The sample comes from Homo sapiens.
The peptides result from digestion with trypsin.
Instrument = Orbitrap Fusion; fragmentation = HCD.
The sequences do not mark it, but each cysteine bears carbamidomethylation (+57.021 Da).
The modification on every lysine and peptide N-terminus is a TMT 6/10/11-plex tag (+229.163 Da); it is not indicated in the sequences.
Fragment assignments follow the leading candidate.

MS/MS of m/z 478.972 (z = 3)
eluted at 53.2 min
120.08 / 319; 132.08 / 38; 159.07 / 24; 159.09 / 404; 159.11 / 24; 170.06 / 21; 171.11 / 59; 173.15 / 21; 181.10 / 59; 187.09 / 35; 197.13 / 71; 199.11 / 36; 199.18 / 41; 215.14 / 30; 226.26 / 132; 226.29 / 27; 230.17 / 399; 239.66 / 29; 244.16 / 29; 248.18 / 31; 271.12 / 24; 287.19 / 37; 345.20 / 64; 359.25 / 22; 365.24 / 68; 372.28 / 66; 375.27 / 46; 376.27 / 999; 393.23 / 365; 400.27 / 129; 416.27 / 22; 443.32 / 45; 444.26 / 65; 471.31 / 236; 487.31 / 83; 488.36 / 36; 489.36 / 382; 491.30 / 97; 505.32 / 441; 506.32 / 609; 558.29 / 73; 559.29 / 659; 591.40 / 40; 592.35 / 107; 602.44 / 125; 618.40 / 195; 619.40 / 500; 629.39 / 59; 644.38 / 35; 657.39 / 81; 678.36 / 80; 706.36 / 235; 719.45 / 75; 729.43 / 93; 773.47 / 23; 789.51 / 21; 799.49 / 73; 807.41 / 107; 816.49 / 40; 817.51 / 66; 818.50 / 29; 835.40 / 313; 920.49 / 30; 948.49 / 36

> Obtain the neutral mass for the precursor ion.
Mass (neutral) 1433.894 Da, computed as (m/z − 1.00728) × 3.

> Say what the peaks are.
376.27 y_1+
505.32 y_2+
618.40 y_3+
719.45 y_4+
816.49 y_5+
393.23 b_1+
506.32 b_2+
619.40 b_3+
359.25 y_1-NH3+
487.31 y_2-H2O+
244.16 y_2-H2O++
799.49 b_5-H2O+
365.24 a_1+
591.40 a_3+
171.11 internal PT-CO
181.10 internal PT-H2O
197.13 internal TL-H2O
199.11 internal PT
215.14 internal TL
230.17 whole tag

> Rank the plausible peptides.
YILPTLEK
Confidence: 0.99

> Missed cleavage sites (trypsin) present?
Zero.

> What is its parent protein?
Caspase activity and apoptosis inhibitor 1 (CAAP1, Q9H8G2), residues 105 to 112.

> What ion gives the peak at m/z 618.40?
m/z 618.40 is due to y_3+, that is, the last 3 residues (LEK), charge 1+.